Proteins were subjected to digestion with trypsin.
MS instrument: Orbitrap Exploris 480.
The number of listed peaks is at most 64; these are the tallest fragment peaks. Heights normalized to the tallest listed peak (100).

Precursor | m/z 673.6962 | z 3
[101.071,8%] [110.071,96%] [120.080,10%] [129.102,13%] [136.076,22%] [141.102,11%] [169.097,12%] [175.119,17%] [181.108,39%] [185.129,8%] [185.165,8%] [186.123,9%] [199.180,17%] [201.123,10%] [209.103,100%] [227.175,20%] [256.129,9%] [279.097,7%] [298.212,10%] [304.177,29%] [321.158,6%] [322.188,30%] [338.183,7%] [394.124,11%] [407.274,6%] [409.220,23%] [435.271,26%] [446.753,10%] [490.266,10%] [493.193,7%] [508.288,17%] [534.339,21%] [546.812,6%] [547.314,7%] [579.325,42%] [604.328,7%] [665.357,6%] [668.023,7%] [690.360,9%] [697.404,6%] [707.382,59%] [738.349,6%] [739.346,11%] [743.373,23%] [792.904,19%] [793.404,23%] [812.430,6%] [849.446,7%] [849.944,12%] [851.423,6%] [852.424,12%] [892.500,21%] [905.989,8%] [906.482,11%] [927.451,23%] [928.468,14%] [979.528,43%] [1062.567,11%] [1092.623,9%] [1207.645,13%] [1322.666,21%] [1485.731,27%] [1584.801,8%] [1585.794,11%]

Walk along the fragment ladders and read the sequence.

Precursor (3+) at m/z 673.6962: neutral mass 2018.067 Da.

y fragments, read from the C-terminus, starting with one water and one proton (19.018):
y1 175.119: +156.101 = R
y2 338.183: +163.064 = Y
y3 409.220: +71.037 = A
y4 508.288: +99.068 = V
y5 579.325: +71.037 = A
y6 707.382: +128.057 = Q
y7 892.500: +185.118 = K(+57.02)
y8 979.528: +87.028 = S
y9 1092.623: +113.095 = L/I
y10 1207.645: +115.022 = D
y11 1322.666: +115.021 = D
y12 1485.731: +163.065 = Y
y13 1584.801: +99.070 = V
Step from the final y ion to the whole peptide (MH+): 434.27 = a gap of unknown composition

The b ions, taken from the N-terminus, build up from a proton (1.007):
b2 209.103: +208.096 = possibly A + H (order not shown)
b3 322.188: +113.085 = L/I
b4 435.271: +113.083 = L/I
b5 534.339: +99.068 = V
b6 697.404: +163.065 = Y
b7 812.430: +115.026 = D
b8 927.451: +115.021 = D

That gives {208.096}LLVYDDLSK(+57.02)QAVAYR; these steps do not settle the rest. Read L as L or I.

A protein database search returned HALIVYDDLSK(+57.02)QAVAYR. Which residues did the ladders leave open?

HA accounts for the 208.096 gap (calc. 208.096).
Total: 2018.059 Da calculated, 2018.067 Da from the precursor.

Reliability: 90%
Marked peaks: Q immonium (101.071); H immonium (110.071); Y immonium (136.076); y1 (175.119); a2 (181.108); int. AL (185.129); int. LI-CO (199.180); int. LS (201.123); b2 (209.103); int. LI (227.175); int. YD (279.097); int. ALI (298.212); b3-H2O (304.177); y2-NH3 (321.158); b3 (322.188); y2 (338.183); int. YDD (394.124); a4 (407.274); y3 (409.220); b4 (435.271); y7 2+ (446.753); y8 2+ (490.266); int. VYDD (493.193); y4 (508.288); b5 (534.339); y9 2+ (546.812); y9 2+ 13C (547.314); y5 (579.325); y10 2+ (604.328); p-NH3 3+ (668.023); y6-NH3 (690.360); b6 (697.404); y6 (707.382); y12 2+ (743.373); y13 2+ (792.904); y13 2+ 13C (793.404); b7 (812.430); y14 2+ (849.446); y14 2+ 13C (849.944); y7 (892.500); y15 2+ (905.989); b8 (927.451); y8 (979.528); y9 (1092.623); y10 (1207.645); y11 (1322.666); y12 (1485.731); y13 (1584.801); y13 13C (1585.794)